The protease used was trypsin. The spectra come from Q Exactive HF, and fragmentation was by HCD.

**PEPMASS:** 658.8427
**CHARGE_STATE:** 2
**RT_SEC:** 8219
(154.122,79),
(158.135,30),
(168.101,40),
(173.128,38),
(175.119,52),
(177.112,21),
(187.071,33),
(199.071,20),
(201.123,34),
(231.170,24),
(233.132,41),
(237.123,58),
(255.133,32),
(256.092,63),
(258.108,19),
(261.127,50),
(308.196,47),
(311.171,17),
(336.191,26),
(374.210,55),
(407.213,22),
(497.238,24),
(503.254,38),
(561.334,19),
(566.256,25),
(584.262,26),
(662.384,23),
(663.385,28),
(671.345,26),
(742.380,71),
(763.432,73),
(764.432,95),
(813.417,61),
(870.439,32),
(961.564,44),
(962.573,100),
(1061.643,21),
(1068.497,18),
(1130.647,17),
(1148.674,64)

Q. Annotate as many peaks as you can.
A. 231.170 y2, 261.127 b2, 374.210 b3, 503.254 b4, 671.345 b6, 742.380 b7, 813.417 b8, 870.439 b9, 1068.497 b11-H2O, 233.132 a2, 258.108 AGE internal, 311.171 PAAA internal, 497.238 PAAAGE internal

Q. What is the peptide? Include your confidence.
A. M(+15.99)LLEPAAAGESLV (near certain, 99%)

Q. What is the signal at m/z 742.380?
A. The ion at m/z 742.380 is b7, corresponding to the first 7 residues (MLLEPAA), charge 1+.

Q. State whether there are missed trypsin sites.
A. Missed cleavages: none.

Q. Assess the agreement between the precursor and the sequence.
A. Calculated m/z: 658.8420; error: +1.1 ppm.